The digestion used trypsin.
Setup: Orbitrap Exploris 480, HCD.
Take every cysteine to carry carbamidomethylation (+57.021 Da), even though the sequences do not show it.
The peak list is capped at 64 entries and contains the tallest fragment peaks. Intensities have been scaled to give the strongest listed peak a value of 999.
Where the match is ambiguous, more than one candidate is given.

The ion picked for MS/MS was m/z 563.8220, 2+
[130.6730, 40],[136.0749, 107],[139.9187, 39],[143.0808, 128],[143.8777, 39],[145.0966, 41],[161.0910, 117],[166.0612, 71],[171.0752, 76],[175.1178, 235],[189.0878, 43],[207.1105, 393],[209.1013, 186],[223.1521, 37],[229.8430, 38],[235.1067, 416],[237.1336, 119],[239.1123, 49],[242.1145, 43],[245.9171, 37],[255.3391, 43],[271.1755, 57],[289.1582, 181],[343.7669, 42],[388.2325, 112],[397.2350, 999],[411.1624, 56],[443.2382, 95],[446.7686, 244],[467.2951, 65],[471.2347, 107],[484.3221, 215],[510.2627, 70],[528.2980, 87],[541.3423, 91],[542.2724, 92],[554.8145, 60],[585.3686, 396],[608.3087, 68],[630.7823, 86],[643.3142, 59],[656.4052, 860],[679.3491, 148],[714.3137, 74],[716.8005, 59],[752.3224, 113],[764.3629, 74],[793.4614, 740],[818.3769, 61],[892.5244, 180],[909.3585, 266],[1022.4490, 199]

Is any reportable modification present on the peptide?
No reportable modification.

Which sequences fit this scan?
AYVHATPVIR, firm

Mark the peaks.
397.2350: y7++
656.4052: y6
793.4614: y7
235.1067: b2
585.3686: y5
207.1105: a2
446.7686: y8++
175.1178: y1
484.3221: y4
209.1013: int(HA)
892.5244: y8
237.1336: int(VH)
388.2325: y7-H2O++
136.0749: immonium Y
471.2347: b4
443.2382: a4
542.2724: b5
528.2980: y9++
467.2951: y4-NH3
554.8145: prec-H2O++
643.3142: b6
271.1755: y2-NH3

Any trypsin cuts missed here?
No, none.

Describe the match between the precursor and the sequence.
From the calculated m/z, 563.8220, an error of 0.0 ppm follows.

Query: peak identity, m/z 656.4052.
m/z 656.4052 is due to y6, that is, the last 6 residues (ATPVIR), charge 1+.